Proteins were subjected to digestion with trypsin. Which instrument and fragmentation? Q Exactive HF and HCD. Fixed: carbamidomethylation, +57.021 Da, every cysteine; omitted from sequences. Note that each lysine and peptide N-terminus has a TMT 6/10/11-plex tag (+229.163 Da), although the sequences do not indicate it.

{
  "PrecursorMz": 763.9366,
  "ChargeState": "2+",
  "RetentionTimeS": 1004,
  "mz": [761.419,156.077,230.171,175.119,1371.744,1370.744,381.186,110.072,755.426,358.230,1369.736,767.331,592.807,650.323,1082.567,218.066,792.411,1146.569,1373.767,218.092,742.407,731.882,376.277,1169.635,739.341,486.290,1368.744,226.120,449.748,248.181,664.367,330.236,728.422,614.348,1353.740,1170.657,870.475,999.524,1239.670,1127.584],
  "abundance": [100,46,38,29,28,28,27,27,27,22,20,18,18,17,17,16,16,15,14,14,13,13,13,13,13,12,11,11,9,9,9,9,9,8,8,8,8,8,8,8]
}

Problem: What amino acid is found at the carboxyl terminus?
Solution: Arginine, written R.

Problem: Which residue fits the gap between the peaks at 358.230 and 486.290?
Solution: The interval measures 128.060 and matches glutamine (Q), residue mass 128.059.

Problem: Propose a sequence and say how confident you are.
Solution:
  QQQQQQQILR, probability 0.99

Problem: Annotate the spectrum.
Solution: 175.12 is y1+, 230.17 is whole tag, 330.24 is a1+, 358.23 is b1+, 486.29 is b2+, 614.35 is b3+, 742.41 is b4+, 755.43 is p-NH3++, 1169.64 is y9+, 1239.67 is b8+